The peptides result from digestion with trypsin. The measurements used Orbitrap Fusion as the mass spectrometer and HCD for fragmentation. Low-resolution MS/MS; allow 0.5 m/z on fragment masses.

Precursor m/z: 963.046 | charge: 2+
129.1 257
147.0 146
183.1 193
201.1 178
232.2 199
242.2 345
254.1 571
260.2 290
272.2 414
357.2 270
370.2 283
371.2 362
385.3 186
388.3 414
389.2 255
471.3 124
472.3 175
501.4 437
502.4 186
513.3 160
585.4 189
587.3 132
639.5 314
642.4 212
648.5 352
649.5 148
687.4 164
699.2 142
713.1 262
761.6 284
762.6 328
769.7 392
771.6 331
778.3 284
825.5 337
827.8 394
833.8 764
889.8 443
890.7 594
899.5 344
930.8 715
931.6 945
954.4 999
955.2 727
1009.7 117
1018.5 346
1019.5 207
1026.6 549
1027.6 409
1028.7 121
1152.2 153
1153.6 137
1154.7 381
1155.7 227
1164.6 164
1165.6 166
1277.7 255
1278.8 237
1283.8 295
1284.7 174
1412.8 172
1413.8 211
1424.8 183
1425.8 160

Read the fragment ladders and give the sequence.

The 2+ precursor ion, m/z 963.046, has neutral mass 1924.077 Da.

The y ions, taken from the C-terminus, build up from water plus a proton (19.018):
y1 147.0: +128.0 = K/Q
y2 260.2: +113.2 = L/I
y3 388.3: +128.1 = K/Q
y4 501.4: +113.1 = L/I
y5 648.5: +147.1 = F
y6 761.6: +113.1 = L/I
y7 889.8: +128.2 = K/Q
y8 1026.6: +136.8 = H
y9 1154.7: +128.1 = K/Q
y10 1283.8: +129.1 = E
y11 1412.8: +129.0 = E
The gap from the last y ion to the whole peptide (MH+) is 512.3, which corresponds to an unread stretch

Start at 1.007 (a proton) and follow the b series from the N-terminus:
b2 201.1: +200.1 = possibly A + E, or C + P, or L/I + S, or T + V (order not shown)
b3 272.2: +71.1 = A
b4 385.3: +113.1 = L/I
b5 513.3: +128.0 = K/Q
b6 642.4: +129.1 = E
b8 899.5: +257.1 = possibly A + W, or E + K/Q, or R + T (order not shown)
b10 1164.6: +265.1 = possibly H + K/Q (order not shown)
b11 1277.7: +113.1 = L/I
b12 1424.8: +147.1 = F

Sequence with mass gaps: <200.1>AL(K/Q)EE(K/Q)H(K/Q)LFL(K/Q)L(K/Q). Leu and Ile weigh the same, so both are written L.

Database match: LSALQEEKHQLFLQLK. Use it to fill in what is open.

LS weighs 200.116, for the gap of 200.1.
Its calculated mass is 1924.078 Da, and the precursor gives 1924.077.

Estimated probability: 0.99
What each peak is:
129.1: y1-H2O
147.0: y1
183.1: b2-H2O
201.1: b2
242.2: y2-H2O
254.1: b3-H2O
260.2: y2
272.2: b3
357.2: a4
370.2: y3-H2O
371.2: y3-NH3
385.3: b4
388.3: y3
501.4: y4
502.4: y4 iso1
513.3: b5
639.5: b11 2+
642.4: b6
648.5: y5
649.5: y5 iso1
713.1: b12 2+
761.6: y6
769.7: b13 2+
827.8: y13 2+
833.8: b14 2+
889.8: y7
899.5: b8
954.4: prec-H2O 2+
1009.7: y8-NH3
1026.6: y8
1027.6: y8 iso1
1154.7: y9
1155.7: y9 iso1
1164.6: b10
1277.7: b11
1278.8: b11 iso1
1283.8: y10
1284.7: y10 iso1
1412.8: y11
1424.8: b12
1425.8: b12 iso1